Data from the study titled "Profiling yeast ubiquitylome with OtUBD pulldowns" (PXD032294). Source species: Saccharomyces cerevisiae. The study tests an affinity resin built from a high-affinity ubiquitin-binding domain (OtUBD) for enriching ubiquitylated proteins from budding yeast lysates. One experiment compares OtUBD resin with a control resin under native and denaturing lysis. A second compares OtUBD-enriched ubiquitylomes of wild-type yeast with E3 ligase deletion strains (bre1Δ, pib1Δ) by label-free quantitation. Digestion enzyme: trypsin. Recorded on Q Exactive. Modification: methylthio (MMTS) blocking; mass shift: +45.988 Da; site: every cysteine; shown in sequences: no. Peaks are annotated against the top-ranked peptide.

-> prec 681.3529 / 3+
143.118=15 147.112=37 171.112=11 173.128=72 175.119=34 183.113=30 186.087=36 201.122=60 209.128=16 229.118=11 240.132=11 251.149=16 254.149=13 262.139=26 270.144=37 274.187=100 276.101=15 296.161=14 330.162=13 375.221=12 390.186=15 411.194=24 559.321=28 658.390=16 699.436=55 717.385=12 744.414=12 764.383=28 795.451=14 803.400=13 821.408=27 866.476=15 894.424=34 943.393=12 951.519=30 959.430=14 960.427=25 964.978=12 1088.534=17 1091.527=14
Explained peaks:
  147.112 y1
  173.128 a2
  183.113 b2-H2O
  201.122 b2
  229.118 int. LD
  251.149 int. LH
  262.139 y2
  270.144 b3-H2O
  375.221 y3
  699.436 y6
  821.408 y14^2+
  951.519 y8
  960.427 b9-H2O
  964.978 y17^2+
  1091.527 b10
Proposed sequence: LSSLDSPDYLHDPVKIDK - probable, 90%
PTMs: none
Calculated monoisotopic mass: 2041.0368 Da
Precursor mass error: +0.0 ppm
Share of listed intensity explained: 47%
Cleavages seen: 8 of 17
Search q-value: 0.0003
Source protein: D-lactate dehydrogenase [cytochrome] 1, mitochondrial (DLD1, P32891)